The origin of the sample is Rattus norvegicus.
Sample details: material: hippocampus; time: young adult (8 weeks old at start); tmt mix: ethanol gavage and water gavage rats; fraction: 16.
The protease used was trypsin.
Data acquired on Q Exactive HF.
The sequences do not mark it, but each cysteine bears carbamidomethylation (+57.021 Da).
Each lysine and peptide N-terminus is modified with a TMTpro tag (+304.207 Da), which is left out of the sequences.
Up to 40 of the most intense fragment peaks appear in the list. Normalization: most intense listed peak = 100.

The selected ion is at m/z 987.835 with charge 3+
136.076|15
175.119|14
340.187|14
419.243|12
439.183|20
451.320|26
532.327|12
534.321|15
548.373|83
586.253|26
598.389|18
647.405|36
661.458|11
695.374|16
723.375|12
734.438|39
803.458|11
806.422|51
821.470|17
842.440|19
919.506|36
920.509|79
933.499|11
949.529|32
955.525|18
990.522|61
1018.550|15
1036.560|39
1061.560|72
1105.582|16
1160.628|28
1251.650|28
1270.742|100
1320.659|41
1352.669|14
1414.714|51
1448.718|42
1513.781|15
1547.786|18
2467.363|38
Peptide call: TQLSSQSSQYVQCVAGCLQLMLR, probability 99%
Modified residues: only the fixed ones | Formula: C118[13C]7H210N34[15N]2O40S3 | Backbone bonds with an ion: 17 of 22 | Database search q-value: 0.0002 | Protein: V-type proton ATPase subunit H (Atp6v1h, A0A8I6ACJ2) | Measured neutral mass: 2960.483 Da | Order not fixed by the main ion series: T1-Q2, S8-Q9, C17-Q19, M21-L22
Fragment matches:
ion	m/z
Imm-Y	136.076
y(1)	175.119
y(3)	419.243
y(4)	532.327
b(2)	534.321
b(3)	647.405
b(4)	734.438
b(5)-H2O	803.458
b(5)	821.470
y(7)	933.499
b(6)	949.529
y(8)	990.522
b(7)-H2O	1018.550
b(7)	1036.560
y(9)	1061.560
b(8)-H2O	1105.582
y(10)	1160.628
b(9)	1251.650
y(11)	1320.659
b(10)	1414.714
y(12)	1448.718
b(11)	1513.781
y(13)	1547.786